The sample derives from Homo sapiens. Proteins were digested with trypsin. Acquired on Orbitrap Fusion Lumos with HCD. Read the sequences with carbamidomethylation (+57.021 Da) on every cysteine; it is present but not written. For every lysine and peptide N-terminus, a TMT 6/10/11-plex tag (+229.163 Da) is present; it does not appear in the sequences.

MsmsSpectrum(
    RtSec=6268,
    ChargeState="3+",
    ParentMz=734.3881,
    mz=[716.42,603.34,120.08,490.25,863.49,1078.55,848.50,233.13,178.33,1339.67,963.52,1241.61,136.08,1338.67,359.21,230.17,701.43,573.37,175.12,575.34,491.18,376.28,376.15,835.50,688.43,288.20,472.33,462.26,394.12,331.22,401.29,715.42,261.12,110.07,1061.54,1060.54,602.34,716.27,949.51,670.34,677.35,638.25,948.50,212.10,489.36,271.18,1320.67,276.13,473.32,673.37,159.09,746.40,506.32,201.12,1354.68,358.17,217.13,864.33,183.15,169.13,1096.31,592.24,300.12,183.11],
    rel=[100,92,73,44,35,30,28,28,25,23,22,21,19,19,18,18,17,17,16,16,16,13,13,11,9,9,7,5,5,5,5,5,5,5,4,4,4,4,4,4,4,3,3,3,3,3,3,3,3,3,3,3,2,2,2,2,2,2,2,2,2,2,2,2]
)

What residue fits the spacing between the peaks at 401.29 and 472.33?
The gap is 71.04, which matches alanine (A), residue mass 71.04.

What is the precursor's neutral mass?
2200.142 Da, i.e. (m/z − 1.00728) × 3.

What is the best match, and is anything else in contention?
  EMLLFPYDDFQTAILR (prob. 99%)

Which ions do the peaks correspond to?
175.12 is y1, 288.20 is y2, 401.29 is y3, 472.33 is y4, 573.37 is y5, 701.43 is y6, 848.50 is y7, 963.52 is y8, 1078.55 is y9, 1241.61 is y10, 1338.67 is y11, 359.21 is b1, 490.25 is b2, 603.34 is b3, 716.42 is b4, 863.49 is b5, 271.18 is y2-NH3, 1060.54 is y9-H2O, 331.22 is a1, 462.26 is a2, 575.34 is a3, 688.43 is a4, 835.50 is a5, 233.13 is int(PY-CO), 261.12 is int(PY), 276.13 is int(FQ), 376.15 is int(PYD), 394.12 is int(YDD), 491.18 is int(PYDD), 638.25 is int(PYDDF), 120.08 is F immonium, 136.08 is Y immonium, 230.17 is intact tag, 1061.54 is y9-H2O iso1, 1339.67 is y11 iso1

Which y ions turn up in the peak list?
y1, y2, y3, y4, y5, y6, y7, y8, y9, y10 and y11.